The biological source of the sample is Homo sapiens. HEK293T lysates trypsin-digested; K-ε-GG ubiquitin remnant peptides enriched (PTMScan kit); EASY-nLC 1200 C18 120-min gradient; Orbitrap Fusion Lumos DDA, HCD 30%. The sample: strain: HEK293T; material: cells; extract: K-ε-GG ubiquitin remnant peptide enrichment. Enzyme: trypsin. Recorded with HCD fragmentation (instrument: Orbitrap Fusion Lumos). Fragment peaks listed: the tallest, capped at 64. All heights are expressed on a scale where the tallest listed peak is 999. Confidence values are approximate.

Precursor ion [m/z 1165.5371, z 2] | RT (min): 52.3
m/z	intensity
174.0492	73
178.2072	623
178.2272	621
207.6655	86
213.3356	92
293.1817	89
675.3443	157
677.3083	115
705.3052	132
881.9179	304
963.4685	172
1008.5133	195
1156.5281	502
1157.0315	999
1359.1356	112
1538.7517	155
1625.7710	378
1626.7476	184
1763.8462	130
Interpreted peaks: y6 at 675.3443; y9 at 1008.5133; y12 at 1538.7517; y13 at 1625.7710; y14++ at 881.9179; y15++ at 963.4685; b5 at 705.3052; a5 at 677.3083; p-H2O++ at 1156.5281; p-NH3++ at 1157.0315
Call: EQFYHSC(cam)K(gg)QYGITGENVR
Certainty: good, 90%
Formula: C100H148N30O33S | Error: +2.2 ppm | Intensity explained: 61% | Neutral mass: 2329.060 Da | Order taken from the database: E1-F3, C7-Q9, Y10-I12, T13-R18